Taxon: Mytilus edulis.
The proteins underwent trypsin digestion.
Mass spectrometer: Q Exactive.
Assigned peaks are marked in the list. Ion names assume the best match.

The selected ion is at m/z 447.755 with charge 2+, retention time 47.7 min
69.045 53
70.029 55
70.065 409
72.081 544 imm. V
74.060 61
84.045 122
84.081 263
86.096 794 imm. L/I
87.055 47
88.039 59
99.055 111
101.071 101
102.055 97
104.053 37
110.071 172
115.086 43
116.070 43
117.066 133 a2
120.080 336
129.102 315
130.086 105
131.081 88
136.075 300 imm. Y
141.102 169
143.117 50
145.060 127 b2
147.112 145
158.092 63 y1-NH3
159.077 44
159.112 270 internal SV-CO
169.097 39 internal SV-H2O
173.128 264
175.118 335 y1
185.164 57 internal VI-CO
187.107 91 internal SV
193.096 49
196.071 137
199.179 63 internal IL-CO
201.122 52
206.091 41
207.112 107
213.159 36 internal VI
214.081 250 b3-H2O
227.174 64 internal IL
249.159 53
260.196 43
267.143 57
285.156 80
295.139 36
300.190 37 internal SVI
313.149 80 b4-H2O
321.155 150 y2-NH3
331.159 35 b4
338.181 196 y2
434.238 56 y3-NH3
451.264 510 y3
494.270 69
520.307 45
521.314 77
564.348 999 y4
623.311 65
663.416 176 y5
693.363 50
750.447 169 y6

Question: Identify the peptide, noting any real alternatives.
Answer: GSSVILYR
Confidence in the match: secure, 99%
Other contenders: none in contention